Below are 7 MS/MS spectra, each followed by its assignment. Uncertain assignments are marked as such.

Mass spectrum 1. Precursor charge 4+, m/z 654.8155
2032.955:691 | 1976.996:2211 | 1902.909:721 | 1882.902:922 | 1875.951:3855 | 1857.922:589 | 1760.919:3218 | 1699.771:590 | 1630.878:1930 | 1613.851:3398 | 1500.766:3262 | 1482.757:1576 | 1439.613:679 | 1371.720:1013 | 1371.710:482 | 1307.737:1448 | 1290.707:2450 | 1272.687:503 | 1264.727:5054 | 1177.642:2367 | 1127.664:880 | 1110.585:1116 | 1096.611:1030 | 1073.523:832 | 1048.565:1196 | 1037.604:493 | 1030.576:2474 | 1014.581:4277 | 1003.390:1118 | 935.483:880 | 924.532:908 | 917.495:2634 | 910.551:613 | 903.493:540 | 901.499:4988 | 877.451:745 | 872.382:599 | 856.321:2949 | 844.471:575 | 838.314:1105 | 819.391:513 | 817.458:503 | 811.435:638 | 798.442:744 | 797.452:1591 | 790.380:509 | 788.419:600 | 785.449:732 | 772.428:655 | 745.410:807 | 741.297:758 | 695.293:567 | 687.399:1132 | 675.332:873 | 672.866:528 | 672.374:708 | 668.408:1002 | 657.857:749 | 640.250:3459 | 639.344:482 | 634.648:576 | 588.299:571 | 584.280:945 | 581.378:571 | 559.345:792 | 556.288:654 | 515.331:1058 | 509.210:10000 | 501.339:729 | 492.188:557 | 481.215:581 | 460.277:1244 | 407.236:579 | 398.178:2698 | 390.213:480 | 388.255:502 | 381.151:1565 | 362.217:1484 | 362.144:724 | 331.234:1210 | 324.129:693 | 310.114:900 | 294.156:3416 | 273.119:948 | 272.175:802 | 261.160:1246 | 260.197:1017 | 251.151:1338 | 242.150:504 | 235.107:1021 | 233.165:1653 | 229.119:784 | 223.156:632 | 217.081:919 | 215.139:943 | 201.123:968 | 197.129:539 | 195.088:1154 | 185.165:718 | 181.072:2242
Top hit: HGDAQMTDFIEGHFLTEQVEAIK
Assignment confidence: more likely than not
Fragment assignments: b_2 (195.088) | int LT-H2O (197.129) | int VE-CO (201.123) | int LT (215.139) | int TD (217.081) | int VE (229.119) | int FI-CO (233.165) | y_2 (260.197) | int FI (261.160) | b_3 (310.114) | int EGH (324.129) | y_3 (331.234) | b_7-H2O^2+ (362.144) | b_4 (381.151) | y_4 (460.277) | a_5 (481.215) | b_5-NH3 (492.188) | b_5 (509.210) | y_5 (559.345) | b_6 (640.250) | y_11^2+ (657.857) | y_6 (687.399) | b_7 (741.297) | y_7-H2O (798.442) | b_8-H2O (838.314) | b_8 (856.321) | y_8 (917.495) | b_9 (1003.390) | y_9 (1030.576) | y_10 (1177.642) | y_12 (1371.720) | b_13 (1439.613) | y_13-H2O (1482.757) | y_13 (1500.766) | y_14 (1613.851) | y_15 (1760.919) | y_16-H2O (1857.922) | y_16 (1875.951) | y_17 (1976.996)

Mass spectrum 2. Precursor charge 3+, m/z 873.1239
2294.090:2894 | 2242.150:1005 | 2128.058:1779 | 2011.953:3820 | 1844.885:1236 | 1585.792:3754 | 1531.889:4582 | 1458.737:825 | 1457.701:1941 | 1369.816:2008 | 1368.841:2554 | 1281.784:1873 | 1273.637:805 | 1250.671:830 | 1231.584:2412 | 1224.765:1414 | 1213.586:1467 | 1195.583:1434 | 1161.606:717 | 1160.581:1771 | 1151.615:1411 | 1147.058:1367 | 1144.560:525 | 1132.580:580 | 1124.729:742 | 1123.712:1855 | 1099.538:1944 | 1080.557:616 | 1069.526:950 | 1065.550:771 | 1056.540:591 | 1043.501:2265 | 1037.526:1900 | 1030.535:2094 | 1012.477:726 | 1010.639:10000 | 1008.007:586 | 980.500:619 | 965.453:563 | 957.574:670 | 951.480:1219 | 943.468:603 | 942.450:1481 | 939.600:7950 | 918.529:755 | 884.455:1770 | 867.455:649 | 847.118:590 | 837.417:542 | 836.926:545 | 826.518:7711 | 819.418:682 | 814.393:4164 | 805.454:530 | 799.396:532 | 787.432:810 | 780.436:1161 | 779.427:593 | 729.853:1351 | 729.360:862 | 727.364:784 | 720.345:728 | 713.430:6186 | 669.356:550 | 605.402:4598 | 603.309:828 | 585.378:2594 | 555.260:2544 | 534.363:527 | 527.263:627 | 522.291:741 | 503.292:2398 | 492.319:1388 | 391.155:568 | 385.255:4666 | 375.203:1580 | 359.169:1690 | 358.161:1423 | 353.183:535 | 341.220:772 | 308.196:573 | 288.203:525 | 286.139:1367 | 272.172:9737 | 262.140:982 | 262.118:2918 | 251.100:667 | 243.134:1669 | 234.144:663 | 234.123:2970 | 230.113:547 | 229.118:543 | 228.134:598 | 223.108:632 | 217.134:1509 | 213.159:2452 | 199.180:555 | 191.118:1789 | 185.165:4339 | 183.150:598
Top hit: APPILLPPGTMAPFNSQNTFFLDK via the M+1 peak
Assignment confidence: highly likely
Fragment assignments: y_2 (262.140) | b_5 (492.319) | y_4 (522.291) | b_6 (605.402) | y_5 (669.356) | y_12-H2O^2+ (720.345) | y_12^2+ (729.360) | y_7 (884.455) | b_10 (957.574) | y_9 (1099.538) | y_10-H2O (1195.583) | y_10 (1213.586) | y_12 (1457.701) | y_18 (2011.953) | b_21 (2242.150)

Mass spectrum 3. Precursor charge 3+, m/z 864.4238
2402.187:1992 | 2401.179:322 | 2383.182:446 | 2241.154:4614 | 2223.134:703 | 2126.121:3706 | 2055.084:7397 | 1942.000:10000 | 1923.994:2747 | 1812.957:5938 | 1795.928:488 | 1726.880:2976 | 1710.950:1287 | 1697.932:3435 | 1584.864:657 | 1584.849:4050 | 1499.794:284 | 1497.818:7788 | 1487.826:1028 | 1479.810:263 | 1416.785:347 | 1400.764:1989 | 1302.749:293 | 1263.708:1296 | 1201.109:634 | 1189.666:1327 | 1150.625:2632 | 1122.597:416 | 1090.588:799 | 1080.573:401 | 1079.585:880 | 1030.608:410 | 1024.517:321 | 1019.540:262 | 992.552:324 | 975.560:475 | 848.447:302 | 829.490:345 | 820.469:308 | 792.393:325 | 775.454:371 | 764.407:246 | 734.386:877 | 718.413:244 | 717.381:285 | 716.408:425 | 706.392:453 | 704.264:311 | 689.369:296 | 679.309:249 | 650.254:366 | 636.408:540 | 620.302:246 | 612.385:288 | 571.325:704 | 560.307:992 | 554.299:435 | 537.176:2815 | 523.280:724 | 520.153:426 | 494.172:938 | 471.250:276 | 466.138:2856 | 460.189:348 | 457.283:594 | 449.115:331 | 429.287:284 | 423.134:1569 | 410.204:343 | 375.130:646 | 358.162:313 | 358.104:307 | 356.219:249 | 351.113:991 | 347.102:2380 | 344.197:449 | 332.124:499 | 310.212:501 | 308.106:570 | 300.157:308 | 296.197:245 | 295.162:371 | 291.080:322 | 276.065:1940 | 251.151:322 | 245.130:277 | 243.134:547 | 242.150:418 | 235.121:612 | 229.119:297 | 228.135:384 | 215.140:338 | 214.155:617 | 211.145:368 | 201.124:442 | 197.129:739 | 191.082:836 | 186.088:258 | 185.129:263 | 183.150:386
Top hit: [+43.0058]-FC[+57.0215]DALEDISPHLASYLRPSQTK
Assignment confidence: highly likely
Fragment assignments: int AL (185.129) | b_1 (191.082) | int IS (201.124) | int LE-CO (215.140) | int DI (229.119) | int PH (235.121) | int LE (243.134) | int HL (251.151) | int C[+57.0215]D (276.065) | int DAL (300.157) | int C[+57.0215]DA (347.102) | b_2 (351.113) | int LED (358.162) | int C[+57.0215]DAL (460.189) | b_3 (466.138) | b_4 (537.176) | y_5 (560.307) | b_5 (650.254) | y_6 (716.408) | y_7 (829.490) | y_8 (992.552) | y_18-NH3^2+ (1019.540) | y_9 (1079.585) | y_10 (1150.625) | y_11 (1263.708) | y_12 (1400.764) | y_13-H2O (1479.810) | y_13 (1497.818) | y_14 (1584.849) | y_15 (1697.932) | y_16-NH3 (1795.928) | y_16 (1812.957) | y_17-H2O (1923.994) | y_17 (1942.000) | y_18 (2055.084) | y_19 (2126.121) | y_20-H2O (2223.134) | y_20 (2241.154) | y_21-H2O (2383.182) | y_21 (2401.179)

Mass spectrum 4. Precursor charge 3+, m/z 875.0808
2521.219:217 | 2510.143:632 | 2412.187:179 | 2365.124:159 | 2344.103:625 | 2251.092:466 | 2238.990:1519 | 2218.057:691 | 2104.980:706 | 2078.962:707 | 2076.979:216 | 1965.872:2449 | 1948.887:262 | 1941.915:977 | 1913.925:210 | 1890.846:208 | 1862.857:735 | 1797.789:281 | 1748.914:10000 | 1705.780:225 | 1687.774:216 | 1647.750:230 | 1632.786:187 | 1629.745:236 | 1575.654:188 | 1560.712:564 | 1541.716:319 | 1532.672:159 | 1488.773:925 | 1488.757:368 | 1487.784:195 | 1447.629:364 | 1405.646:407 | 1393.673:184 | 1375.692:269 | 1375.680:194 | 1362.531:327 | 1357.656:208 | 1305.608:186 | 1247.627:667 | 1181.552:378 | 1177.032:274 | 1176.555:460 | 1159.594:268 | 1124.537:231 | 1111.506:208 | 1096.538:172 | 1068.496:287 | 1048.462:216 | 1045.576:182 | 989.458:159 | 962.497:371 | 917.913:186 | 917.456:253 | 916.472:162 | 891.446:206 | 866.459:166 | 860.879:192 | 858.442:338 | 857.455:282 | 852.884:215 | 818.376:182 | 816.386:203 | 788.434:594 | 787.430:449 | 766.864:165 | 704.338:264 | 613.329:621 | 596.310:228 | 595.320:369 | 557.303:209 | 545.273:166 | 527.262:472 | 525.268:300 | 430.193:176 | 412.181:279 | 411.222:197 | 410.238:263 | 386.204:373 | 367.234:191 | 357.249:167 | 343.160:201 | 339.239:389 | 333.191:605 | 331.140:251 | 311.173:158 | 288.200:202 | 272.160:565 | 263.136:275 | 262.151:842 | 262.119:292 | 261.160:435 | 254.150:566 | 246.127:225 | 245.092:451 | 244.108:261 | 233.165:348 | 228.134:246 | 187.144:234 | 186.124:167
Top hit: IGTIC[+57.0215]LPAHGDRAPAGGHC[+57.0215]YISGWG
Assignment confidence: highly likely
Fragment assignments: y_2-H2O (244.108) | b_3-H2O (254.150) | y_2 (262.119) | b_3 (272.160) | int SGW (331.140) | b_4-H2O (367.234) | b_5-H2O (527.262) | b_5 (545.273) | y_23^3+ (818.376) | b_18^2+ (891.446) | b_23^2+ (1181.552) | y_17 (1797.789) | a_19 (1913.925) | b_19 (1941.915) | y_19 (1965.872) | a_20 (2076.979) | y_20 (2078.962) | b_20 (2104.980) | b_21 (2218.057) | y_21 (2238.990) | b_23-H2O (2344.103) | y_24 (2510.143)

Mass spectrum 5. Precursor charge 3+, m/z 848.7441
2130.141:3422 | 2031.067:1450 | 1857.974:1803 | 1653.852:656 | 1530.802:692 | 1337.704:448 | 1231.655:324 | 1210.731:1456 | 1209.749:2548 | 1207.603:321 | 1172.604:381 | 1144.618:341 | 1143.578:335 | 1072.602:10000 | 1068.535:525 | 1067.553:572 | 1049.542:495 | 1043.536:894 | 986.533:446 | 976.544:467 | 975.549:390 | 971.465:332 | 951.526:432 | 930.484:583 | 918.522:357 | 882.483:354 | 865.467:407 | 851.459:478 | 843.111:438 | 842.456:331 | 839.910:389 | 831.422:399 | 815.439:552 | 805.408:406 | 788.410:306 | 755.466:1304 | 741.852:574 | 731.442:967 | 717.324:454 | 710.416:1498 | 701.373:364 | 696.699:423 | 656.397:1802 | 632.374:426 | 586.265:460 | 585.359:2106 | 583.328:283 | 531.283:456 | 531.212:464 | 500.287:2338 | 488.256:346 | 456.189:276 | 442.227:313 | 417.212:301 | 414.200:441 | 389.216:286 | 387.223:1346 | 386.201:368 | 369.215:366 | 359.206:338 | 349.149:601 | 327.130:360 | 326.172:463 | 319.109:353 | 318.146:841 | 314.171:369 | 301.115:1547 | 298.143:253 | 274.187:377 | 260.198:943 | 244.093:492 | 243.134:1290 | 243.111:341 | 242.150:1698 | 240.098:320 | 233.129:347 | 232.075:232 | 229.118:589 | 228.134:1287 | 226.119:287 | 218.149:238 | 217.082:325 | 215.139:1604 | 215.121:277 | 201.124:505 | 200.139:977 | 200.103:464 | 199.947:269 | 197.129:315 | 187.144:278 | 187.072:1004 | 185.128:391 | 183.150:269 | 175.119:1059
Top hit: IEAQGSFMDTAC[+57.0215]GTPGYVAPEVLK via the M+3 peak
Assignment confidence: highly likely
Fragment assignments: a_2 (215.139) | b_2 (243.134) | y_2 (260.198) | b_3 (314.171) | int PGY (318.146) | int C[+57.0215]GT (319.109) | int PEV (326.172) | int PGYV (417.212) | b_4 (442.227) | y_5 (585.359) | y_6 (656.397) | y_7 (755.466) | y_8 (918.522) | y_9 (975.549) | y_9 M+1 (976.544) | y_10 (1072.602)

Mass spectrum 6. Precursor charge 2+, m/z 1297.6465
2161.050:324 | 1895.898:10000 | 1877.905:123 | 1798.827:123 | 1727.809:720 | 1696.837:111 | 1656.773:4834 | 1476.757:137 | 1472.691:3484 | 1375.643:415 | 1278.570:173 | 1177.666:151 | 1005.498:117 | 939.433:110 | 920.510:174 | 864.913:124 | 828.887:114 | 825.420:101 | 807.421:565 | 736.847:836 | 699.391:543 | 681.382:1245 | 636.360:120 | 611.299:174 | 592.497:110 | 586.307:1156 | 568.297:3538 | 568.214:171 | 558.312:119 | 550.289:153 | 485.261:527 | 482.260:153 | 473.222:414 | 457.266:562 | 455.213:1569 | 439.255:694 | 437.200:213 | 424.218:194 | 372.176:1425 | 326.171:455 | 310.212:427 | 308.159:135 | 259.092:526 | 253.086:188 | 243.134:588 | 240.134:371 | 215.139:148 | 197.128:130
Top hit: IEEITIPAAPSPPPVQEEEESFGK
Assignment confidence: highly likely
Fragment assignments: int PV (197.128) | a_2 (215.139) | int PAA (240.134) | b_2 (243.134) | int EE (259.092) | b_3 (372.176) | int PAAPS (424.218) | a_4 (457.266) | int EEIT (473.222) | b_4 (485.261) | a_5 (558.312) | b_5-H2O (568.297) | b_5 (586.307) | b_6-H2O (681.382) | b_6 (699.391) | y_13^2+ (736.847) | y_15^2+ (828.887) | b_9-H2O (920.510) | y_12 (1375.643) | y_13 (1472.691) | y_15 (1656.773) | y_16 (1727.809) | y_18 (1895.898)

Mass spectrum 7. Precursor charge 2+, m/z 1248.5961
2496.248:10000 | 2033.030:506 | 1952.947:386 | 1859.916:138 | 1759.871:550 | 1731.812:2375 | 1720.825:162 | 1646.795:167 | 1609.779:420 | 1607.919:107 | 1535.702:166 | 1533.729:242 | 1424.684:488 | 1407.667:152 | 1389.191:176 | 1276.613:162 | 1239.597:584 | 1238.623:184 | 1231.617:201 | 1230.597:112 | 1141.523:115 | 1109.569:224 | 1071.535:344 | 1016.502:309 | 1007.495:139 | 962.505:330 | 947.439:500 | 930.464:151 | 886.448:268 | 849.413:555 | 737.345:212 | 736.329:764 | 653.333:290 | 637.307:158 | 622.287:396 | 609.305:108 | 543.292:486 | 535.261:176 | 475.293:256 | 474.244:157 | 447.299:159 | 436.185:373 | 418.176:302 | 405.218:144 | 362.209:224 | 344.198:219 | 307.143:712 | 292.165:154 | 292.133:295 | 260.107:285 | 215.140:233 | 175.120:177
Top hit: KWLDSQQGQGEEFLINSVEC[+57.0215]K via the M+1 peak
Assignment confidence: almost certain
Fragment assignments: y_2 (307.143) | y_3-H2O (418.176) | y_3 (436.185) | y_4 (535.261) | b_4 (543.292) | y_5 (622.287) | y_6 (736.329) | y_7 (849.413) | b_7 (886.448) | y_8 (962.505) | b_9 (1071.535) | y_9 (1109.569) | y_10 (1238.623) | precursor-NH3^2+ (1239.597) | y_12-NH3 (1407.667) | y_12 (1424.684) | y_13-NH3 (1535.702) | y_14 (1609.779) | b_14 (1646.795) | b_15 (1759.871)

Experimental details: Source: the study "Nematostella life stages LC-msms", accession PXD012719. Taxonomy: Nematostella vectensis. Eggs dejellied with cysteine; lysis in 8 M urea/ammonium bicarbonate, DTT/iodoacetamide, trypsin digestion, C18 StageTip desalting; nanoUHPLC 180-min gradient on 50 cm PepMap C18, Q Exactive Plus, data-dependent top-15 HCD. Protein digestion was performed with trypsin. Fragment peaks have been charge-reduced to 1+ wherever their charge could be determined.